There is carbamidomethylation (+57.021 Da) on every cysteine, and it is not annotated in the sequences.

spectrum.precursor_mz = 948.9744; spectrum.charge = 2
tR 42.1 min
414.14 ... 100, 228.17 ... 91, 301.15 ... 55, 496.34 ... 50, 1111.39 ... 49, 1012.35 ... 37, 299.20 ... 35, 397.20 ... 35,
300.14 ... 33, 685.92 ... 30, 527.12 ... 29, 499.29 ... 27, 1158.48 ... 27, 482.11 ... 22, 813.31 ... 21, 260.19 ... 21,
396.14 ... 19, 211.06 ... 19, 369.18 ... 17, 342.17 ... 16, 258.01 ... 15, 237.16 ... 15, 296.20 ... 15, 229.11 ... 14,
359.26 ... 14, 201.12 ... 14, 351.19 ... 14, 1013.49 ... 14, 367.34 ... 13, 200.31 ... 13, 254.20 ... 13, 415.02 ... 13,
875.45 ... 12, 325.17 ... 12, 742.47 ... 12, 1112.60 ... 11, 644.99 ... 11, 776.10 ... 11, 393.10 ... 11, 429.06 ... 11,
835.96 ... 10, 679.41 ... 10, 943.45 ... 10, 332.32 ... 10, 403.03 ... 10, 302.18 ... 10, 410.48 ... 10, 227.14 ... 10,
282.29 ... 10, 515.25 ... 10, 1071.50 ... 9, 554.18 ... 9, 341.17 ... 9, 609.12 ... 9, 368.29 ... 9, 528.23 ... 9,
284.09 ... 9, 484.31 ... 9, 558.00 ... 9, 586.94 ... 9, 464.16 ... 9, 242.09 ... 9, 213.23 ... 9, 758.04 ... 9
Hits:
#1 LNADLPDSEESMVHVLK (99%)
Modifications: none | Bond coverage: 10 of 16 | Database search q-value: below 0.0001 | Protein: Plipastatin synthase subunit D (ppsD, P94459) | Residues: 3428-3444 | Taxon: Bacillus subtilis | Precursor neutral mass: 1895.934 Da | Order not shown by the fragments: L1-N2, P6-D7, S11-V13, L16-K17
Marked peaks: b2-NH3 at 211.06 | b2 at 228.17 | y2-H2O at 242.09 | y2 at 260.19 | b3 at 299.20 | y3-H2O at 341.17 | y3 at 359.26 | b4-H2O at 396.14 | b4-NH3 at 397.20 | b4 at 414.14 | b4 M+1 at 415.02 | y4 at 496.34 | a5 at 499.29 | y12(2+) at 685.92 | y13(2+) at 742.47 | y7 at 813.31 | y9 at 1071.50 | y10 at 1158.48

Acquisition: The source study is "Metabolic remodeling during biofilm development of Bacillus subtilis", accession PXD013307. Species: Bacillus subtilis subsp. subtilis NCIB 3610 = ATCC 6051 = DSM 10. Recorded for this sample: strain: NCIB 3610; material: pellicle biofilm cells; time: 32 h. Protein cleavage by trypsin. Fragmentation method: HCD. Expect fragment mass errors of up to 0.5 m/z.